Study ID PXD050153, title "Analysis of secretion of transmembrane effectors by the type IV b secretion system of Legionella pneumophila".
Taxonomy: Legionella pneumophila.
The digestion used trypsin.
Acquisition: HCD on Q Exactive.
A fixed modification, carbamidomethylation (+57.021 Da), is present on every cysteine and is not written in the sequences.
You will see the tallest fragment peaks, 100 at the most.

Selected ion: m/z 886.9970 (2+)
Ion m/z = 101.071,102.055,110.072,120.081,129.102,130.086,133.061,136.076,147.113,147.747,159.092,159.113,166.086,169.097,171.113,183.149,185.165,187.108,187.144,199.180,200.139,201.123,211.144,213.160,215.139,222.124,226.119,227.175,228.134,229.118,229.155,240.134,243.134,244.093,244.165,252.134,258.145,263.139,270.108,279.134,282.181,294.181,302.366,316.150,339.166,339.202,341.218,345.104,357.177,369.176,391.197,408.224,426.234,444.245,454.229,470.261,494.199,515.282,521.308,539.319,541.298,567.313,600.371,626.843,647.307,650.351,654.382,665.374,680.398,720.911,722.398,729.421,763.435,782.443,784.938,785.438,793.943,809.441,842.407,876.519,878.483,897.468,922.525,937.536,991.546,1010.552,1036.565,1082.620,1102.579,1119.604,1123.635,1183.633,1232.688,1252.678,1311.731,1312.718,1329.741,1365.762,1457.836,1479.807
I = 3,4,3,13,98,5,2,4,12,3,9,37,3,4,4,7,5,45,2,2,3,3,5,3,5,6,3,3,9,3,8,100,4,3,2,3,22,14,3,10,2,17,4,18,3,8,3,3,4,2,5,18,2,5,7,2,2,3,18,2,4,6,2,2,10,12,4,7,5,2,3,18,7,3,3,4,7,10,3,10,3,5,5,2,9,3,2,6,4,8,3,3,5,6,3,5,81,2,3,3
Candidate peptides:
1) SVEKPIQDLLELNFK (0.99)
Mods: none | Chemical formula: C81H133N19O25 | Precursor mass error: +4.2 ppm | Share of listed intensity explained: 82% | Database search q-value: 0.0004 | Protein: Uncharacterized protein (JBJ86_15540, A0AAN5T2N2) | Protein positions: 24-38 | Neutral mass: 1771.979 Da
Peaks accounted for: 101.071: Imm-Q, 102.055: Imm-E, 120.081: Imm-F, 129.102: y1-H2O, 130.086: y1-NH3, 147.113: y1, 159.113: a2, 169.097: b2-H2O, 183.149: int PI-CO, 187.108: b2, 199.180: int LL-CO, 200.139: int LN-CO, 201.123: int VE-CO, 211.144: int PI, 215.139: int LE-CO, 227.175: int LL, 228.134: int LN, 229.118: int VE, 240.134: int EK-H2O, 243.134: int LE, 244.093: int QD, 258.145: int EK, 294.181: y2, 316.150: b3, 339.202: int PIQ, 357.177: int IQD, 391.197: y3-NH3, 408.224: y3, 426.234: b4-H2O, 444.245: b4, 454.229: int PIQD, 470.261: int IQDL, 521.308: y4, 541.298: b5, 567.313: int PIQDL, 626.843: b11++, 650.351: y5, 654.382: b6, 665.374: y11++, 680.398: int PIQDLL, 720.911: y12-NH3++, 729.421: y12++, 763.435: y6, 782.443: b7, 784.938: y13-H2O++, 785.438: y13-H2O++ isotope, 793.943: y13++, 876.519: y7, 878.483: prec-NH3++, 897.468: b8, 991.546: y8, 1010.552: b9, 1102.579: y9-NH3, 1119.604: y9, 1123.635: b10, 1232.688: y10, 1252.678: b11, 1311.731: y11-H2O, 1312.718: y11-NH3, 1329.741: y11, 1365.762: b12, 1457.836: y12, 1479.807: b13